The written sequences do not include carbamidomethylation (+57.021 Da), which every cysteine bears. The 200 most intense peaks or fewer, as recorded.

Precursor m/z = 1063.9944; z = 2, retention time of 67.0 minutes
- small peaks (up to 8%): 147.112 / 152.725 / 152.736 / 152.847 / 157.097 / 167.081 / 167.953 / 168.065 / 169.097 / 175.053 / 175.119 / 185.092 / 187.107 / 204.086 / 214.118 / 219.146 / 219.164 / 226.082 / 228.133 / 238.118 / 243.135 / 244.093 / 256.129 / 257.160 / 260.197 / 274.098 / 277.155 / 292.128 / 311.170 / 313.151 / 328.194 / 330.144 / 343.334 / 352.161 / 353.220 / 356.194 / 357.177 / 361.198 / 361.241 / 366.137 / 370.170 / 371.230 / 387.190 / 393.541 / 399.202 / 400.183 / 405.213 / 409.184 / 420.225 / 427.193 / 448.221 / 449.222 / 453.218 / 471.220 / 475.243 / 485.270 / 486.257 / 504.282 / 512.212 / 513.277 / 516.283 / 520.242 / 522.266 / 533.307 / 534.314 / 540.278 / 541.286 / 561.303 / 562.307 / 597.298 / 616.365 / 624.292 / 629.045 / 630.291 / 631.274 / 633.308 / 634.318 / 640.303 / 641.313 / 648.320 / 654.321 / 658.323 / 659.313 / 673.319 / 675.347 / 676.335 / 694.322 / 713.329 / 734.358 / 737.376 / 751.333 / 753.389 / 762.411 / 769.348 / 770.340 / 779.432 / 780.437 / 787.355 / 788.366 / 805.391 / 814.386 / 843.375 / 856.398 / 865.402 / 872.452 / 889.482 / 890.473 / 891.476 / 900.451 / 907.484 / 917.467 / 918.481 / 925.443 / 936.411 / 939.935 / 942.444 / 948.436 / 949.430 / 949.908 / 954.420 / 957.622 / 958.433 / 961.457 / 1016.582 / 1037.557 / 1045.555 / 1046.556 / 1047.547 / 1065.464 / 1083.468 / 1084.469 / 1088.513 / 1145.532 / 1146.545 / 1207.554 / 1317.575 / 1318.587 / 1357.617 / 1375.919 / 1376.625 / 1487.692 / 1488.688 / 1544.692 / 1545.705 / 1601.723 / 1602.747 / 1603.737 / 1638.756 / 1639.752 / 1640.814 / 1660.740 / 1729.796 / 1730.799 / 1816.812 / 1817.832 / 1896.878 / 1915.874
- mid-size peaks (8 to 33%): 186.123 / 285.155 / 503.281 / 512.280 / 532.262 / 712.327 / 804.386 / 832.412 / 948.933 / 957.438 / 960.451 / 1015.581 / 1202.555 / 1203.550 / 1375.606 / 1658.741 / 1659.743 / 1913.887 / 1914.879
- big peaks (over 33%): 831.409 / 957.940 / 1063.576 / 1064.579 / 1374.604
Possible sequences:
1. NVPSAGGGIGDGGQEPTTGNWR - 0.99
PTMs: none
Elemental formula: C88H135N29O33
Calculated mass: 2125.9777 Da
Precursor error: -1.6 ppm
Share of listed intensity explained: 52%
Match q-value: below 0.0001
From protein: Dynamin-1-like protein (Dnm1l, Q8K1M6)
Residues the ladder does not order: N1-V2
Peak assignments: 157.097 internal-PS-28, 167.081 internal-PS-18, 175.119 y1, 185.092 internal-PS, 186.123 a2, 214.118 b2, 228.133 internal-GGI, 238.118 internal-PSA-18, 256.129 internal-PSA, 285.155 internal-GGGI, 311.170 b3, 313.151 internal-PSAG, 357.177 internal-PTTG, 361.198 y2, 370.170 internal-PSAGG, 427.193 internal-PSAGGG, 471.220 internal-PTTGN, 475.243 y3, 532.262 y4, 633.308 y5, 640.303 b8, 734.358 y6, 753.389 b9, 814.386 y7-17, 831.409 y7, 832.412 y7 M+1, 856.398 y18-18(2+), 865.402 y18(2+), 925.443 b11, 942.444 y8-18, 948.436 y20-18(2+), 948.933 y20-17(2+), 949.430 y20-17(2+) M+1, 957.438 y20(2+), 957.940 y20(2+) M+1, 958.433 y20(2+) M+2, 960.451 y8, 961.457 y8 M+1, 1088.513 y9, 1145.532 y10, 1146.545 y10 M+1, 1202.555 y11, 1203.550 y11 M+1, 1317.575 y12, 1318.587 y12 M+1, 1374.604 y13, 1375.606 y13 M+1, 1487.692 y14, 1488.688 y14 M+1, 1544.692 y15, 1545.705 y15 M+1, 1601.723 y16, 1658.741 y17, 1659.743 y17 M+1, 1660.740 y17 M+2, 1729.796 y18, 1730.799 y18 M+1, 1816.812 y19, 1913.887 y20, 1914.879 y20 M+1, 1915.874 y20 M+2

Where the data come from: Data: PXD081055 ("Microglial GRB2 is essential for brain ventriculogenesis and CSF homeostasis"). This one is from Mus musculus. Conditions of this sample: material: whole brain; genotype: wild type (Grb2 fl/fl control). The proteins were cleaved with trypsin. Fragmentation by HCD; spectra measured on Q Exactive Plus.